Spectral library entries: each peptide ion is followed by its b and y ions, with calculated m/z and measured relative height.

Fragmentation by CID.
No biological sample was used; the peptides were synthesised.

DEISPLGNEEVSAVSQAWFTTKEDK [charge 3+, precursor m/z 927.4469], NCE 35
358.161 0.030 b3
445.193 0.060 b4
655.330 0.020 b6
799.396 0.020 y14++
826.394 0.010 b8
848.931 0.020 y15++
977.973 0.030 y17++
1034.995 0.050 y18++
1063.505 0.210 y19++
1120.047 0.030 y20++
1168.574 1.000 y21++
1212.090 0.650 y22++
1268.632 0.070 y23++

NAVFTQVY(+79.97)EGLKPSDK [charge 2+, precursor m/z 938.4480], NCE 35
285.156 0.130 b3
349.172 0.030 y3
432.224 0.070 b4
446.225 1.000 y4
533.272 0.060 b5
558.752 0.010 y9++
574.320 0.460 y5
608.286 0.020 y10++
661.330 0.090 b6
672.316 0.090 y11++
687.404 0.090 y6
715.839 0.030 b12++
722.840 0.190 y12++
744.425 0.390 y7
760.399 0.200 b7
764.366 0.030 b13++
796.374 0.890 y13++
807.882 0.060 b14++
845.908 0.390 y14++
865.395 0.110 b15++
873.468 0.300 y8
881.427 0.130 y15++
1003.428 0.080 b8
1116.497 0.860 y9
1132.471 0.200 b9
1189.493 0.120 b10
1215.566 0.480 y10
1302.577 0.540 b11
1343.624 0.050 y11
1430.672 0.430 b12
1444.672 0.470 y12
1527.724 0.020 b13
1591.740 0.350 y13
1614.756 0.030 b14
1690.809 0.020 y14
1729.783 0.130 b15

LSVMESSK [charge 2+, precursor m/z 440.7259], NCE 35
147.113 0.027 y1
201.123 0.253 b2
234.145 0.013 y2
300.192 0.040 b3
321.177 0.053 y3
340.668 0.173 y6++
384.184 0.027 y7++
431.232 0.240 b4
450.219 0.093 y4
560.275 0.027 b5
581.260 0.453 y5
680.328 1.000 y6
767.360 0.267 y7

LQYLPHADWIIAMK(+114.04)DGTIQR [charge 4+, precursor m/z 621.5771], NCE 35
242.150 0.070 b2
303.178 0.020 y2
405.213 0.020 b3
416.262 0.020 y3
466.251 0.040 y7++
517.309 0.020 y4
518.297 0.010 b4
531.772 0.060 y8++
562.780 0.020 b9++
567.290 0.050 y9++
574.331 0.080 y5
598.984 0.020 b14+++
637.326 0.010 b15+++
656.004 0.330 y16+++
675.864 0.020 b11++
680.374 0.020 y11++
689.358 0.080 y6
690.016 0.040 b17+++
693.698 0.050 y17+++
711.382 0.040 b12++
748.053 1.000 y18+++
752.409 0.020 b6
773.414 0.020 y12++
776.903 0.020 b13++
790.739 0.100 y19+++
823.446 0.020 b7
830.927 0.020 y13++
866.446 0.030 y14++
931.496 0.020 y7
983.502 0.040 y16++
983.996 0.060 b16++
1034.520 0.010 b17++
1062.536 0.010 y8

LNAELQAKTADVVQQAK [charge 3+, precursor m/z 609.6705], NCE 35
228.134 0.110 b2
299.171 0.040 b3
336.706 0.010 y6++
346.208 0.020 y3
394.219 0.010 y7++
428.214 0.040 b4
434.748 0.010 b8++
474.267 0.100 y4
480.261 0.020 y9++
485.272 0.040 b9++
520.790 0.070 b10++
541.298 0.030 b5
544.309 0.040 y10++
573.336 0.220 y5
578.304 0.120 b11++
579.828 0.120 y11++
627.838 0.060 b12++
643.857 0.070 y12++
669.357 0.050 b6
672.404 0.070 y6
677.372 0.040 b13++
700.399 0.320 y13++
740.394 0.030 b7
741.402 0.030 b14++
764.920 0.300 y14++
787.431 0.200 y7
800.439 1.000 y15++
805.431 0.030 b15++
840.949 0.060 b16++
857.460 0.230 y16++
858.468 0.110 y8
868.489 0.020 b8
959.516 0.050 y9
1040.573 0.010 b10

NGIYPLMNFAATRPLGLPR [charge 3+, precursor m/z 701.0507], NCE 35
285.156 0.120 b3
448.219 0.040 b4
656.878 0.020 y12++
722.398 0.020 y13++
778.940 0.010 y14++
827.466 0.650 y15++
909.563 1.000 y8
965.540 0.040 y17++

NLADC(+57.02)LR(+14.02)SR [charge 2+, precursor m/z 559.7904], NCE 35
175.119 0.020 y1
228.134 0.060 b2
262.151 0.050 y2
299.171 0.040 b3
353.195 1.000 y5++
410.708 0.070 y6++
414.198 0.030 b4
432.268 0.020 y3
446.227 0.070 y7++
472.735 0.020 b8++
502.769 0.060 y8++
545.352 0.040 y4
705.382 0.040 y5
820.409 0.020 y6
857.430 0.040 b7
891.447 0.020 y7
944.462 0.060 b8

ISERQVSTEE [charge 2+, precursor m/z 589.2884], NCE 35
277.103 0.130 y2
378.151 0.130 y3
400.717 0.020 b7++
451.241 0.060 b8++
465.183 0.500 y4
486.267 0.070 b4
489.230 0.030 y8++
515.762 0.790 b9++
532.746 0.050 y9++
564.251 0.080 y5
614.326 0.100 b5
692.310 0.030 y6
713.394 1.000 b6
800.426 0.380 b7
848.411 0.060 y7
901.474 0.460 b8
977.453 0.080 y8
1030.516 0.280 b9
1064.485 0.040 y9

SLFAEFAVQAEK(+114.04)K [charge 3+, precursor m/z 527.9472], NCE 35
201.123 0.050 b2
348.192 0.020 b3
518.293 0.020 y3
582.306 0.020 y9++
589.330 0.020 y4
617.825 0.100 y10++
691.359 1.000 y11++
717.389 0.010 y5

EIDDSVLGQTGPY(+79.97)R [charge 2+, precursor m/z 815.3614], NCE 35
243.134 0.020 b2
358.161 0.040 b3
418.149 0.020 y2
429.679 0.040 y7++
473.188 0.040 b4
515.201 0.180 y3
535.755 0.020 y9++
560.220 0.040 b5
572.223 0.580 y4
579.271 0.030 y10++
636.785 0.020 y11++
659.288 0.170 b6
673.271 0.440 y5
694.298 0.190 y12++
750.840 0.100 y13++
772.372 0.360 b7
801.329 0.100 y6
829.394 0.050 b8
858.351 1.000 y7
957.452 0.130 b9
971.435 0.610 y8
1058.500 0.180 b10
1070.503 0.110 y9
1115.521 0.050 b11
1157.535 0.080 y10
1212.574 0.010 b12
1272.562 0.100 y11
1387.589 0.040 y12
1455.604 0.030 b13
1500.673 0.030 y13

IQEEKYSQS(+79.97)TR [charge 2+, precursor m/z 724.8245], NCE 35
242.150 0.280 b2
276.167 0.540 y2
371.193 0.330 b3
443.165 0.120 y3
475.211 0.020 y7++
500.235 0.370 b4
539.732 0.060 y8++
571.224 0.030 y4
587.245 0.020 b9++
604.253 0.170 y9++
628.330 0.250 b5
658.256 1.000 y5
668.282 0.050 y10++
791.393 0.460 b6
821.319 0.500 y6
878.425 0.180 b7
949.414 0.290 y7
1006.484 0.210 b8
1078.456 0.160 y8
1173.482 0.060 b9
1207.499 0.210 y9
1274.530 0.020 b10

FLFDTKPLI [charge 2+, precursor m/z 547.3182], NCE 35
261.160 0.350 b2
342.239 0.070 y3
408.228 0.090 b3
417.242 0.070 y7++
470.334 0.060 y4
473.784 0.030 y8++
481.771 0.040 b8++
523.255 0.080 b4
571.381 0.130 y5
624.303 0.050 b5
686.408 0.240 y6
752.398 0.050 b6
833.477 1.000 y7
946.561 0.020 y8
962.535 0.060 b8

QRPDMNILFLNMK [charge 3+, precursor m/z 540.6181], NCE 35
326.678 0.050 y5++
371.669 0.110 b6++
382.220 0.020 b3
383.220 0.190 y6++
392.196 0.100 y3
428.211 1.000 b7++
439.762 0.050 y7++
484.753 0.910 b8++
496.784 0.050 y8++
497.247 0.060 b4
505.280 0.220 y4
558.287 0.250 b9++
614.829 0.140 b10++
628.287 0.030 b5
652.349 0.710 y5
668.344 0.030 y11++
671.850 0.050 b11++
737.371 0.060 b12++
742.330 0.200 b6
765.433 0.610 y6
855.414 0.190 b7
878.517 0.040 y7
968.498 0.020 b8

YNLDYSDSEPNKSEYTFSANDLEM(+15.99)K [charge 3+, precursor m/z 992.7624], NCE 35
294.148 0.050 y2
326.155 0.033 y5++
391.198 0.050 b3
423.191 0.067 y3
506.225 0.100 b4
535.745 0.167 y9++
586.269 0.050 y10++
651.302 0.100 y5
667.800 0.100 y11++
669.288 0.167 b5
732.322 0.050 y12++
756.320 0.100 b6
757.326 0.117 b13++
765.345 0.467 y6
775.838 0.100 y13++
821.847 0.250 b14++
836.382 0.433 y7
839.885 0.100 y14++
871.347 0.117 b7
896.907 0.100 y15++
903.379 0.333 b15++
923.414 1.000 y8
945.433 0.983 y16++
953.903 0.333 b16++
958.379 0.200 b8
1009.954 0.083 y17++
1027.437 0.250 b17++
1053.470 0.350 y18++
1070.482 0.617 y9
1070.953 0.550 b18++
1087.422 0.150 b9
1106.471 0.067 b19++
1110.984 0.050 y19++
1154.500 0.717 y20++
1163.493 0.050 b20++
1171.530 0.467 y10
1184.474 0.033 b10
1221.006 0.150 b21++
1236.031 0.233 y21++
1277.548 0.167 b22++
1293.545 0.517 y22++
1298.517 0.050 b11
1334.593 0.250 y11
1342.070 0.150 b23++
1350.087 0.717 y23++
1407.108 0.083 y24++
1415.587 0.117 b24++
1426.612 0.050 b12
1463.636 0.033 y12
1513.644 0.033 b13
1550.668 0.067 y13
1642.687 0.100 b14
1792.806 0.017 y15
1805.750 0.033 b15